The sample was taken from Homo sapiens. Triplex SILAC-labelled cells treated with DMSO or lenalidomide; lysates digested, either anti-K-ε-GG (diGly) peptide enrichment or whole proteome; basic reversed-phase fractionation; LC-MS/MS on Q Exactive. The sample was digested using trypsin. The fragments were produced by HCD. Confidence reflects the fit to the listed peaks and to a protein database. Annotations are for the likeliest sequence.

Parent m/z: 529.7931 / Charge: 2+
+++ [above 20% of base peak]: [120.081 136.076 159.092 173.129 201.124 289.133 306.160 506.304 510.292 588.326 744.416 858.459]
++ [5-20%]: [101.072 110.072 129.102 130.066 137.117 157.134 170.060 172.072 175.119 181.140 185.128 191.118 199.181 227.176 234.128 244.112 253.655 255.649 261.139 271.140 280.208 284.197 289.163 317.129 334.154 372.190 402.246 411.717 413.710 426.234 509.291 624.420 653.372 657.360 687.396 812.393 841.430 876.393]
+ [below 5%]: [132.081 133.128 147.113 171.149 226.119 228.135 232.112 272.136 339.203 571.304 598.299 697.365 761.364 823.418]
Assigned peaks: {"y1 +R": 175.119, "y2 +N": 289.163, "y3 +L": 402.246, "y4 +W": 588.326, "y5 +V": 687.396, "y6 +G": 744.416, "y7 +N": 858.459, "b2 +SL": 201.124, "b4 +NG": 372.190, "y2-NH3": 272.136, "y4-NH3": 571.304, "y7-NH3": 841.430, "a2": 173.129, "int NG": 172.072, "int LN": 228.135, "int NGV": 271.140, "imm W": 159.092}
Peptide call: SLNGVWLNR
Conf.: 99%
Modifications: none
Molecular formula: C47H75N15O13
Monoisotopic mass: 1057.5669 Da
Error: +4.5 ppm
Share of listed intensity explained: 43%
Cleavages seen: 7 of 8
Taxon: Homo sapiens
Stretches of unproven order: S1-L2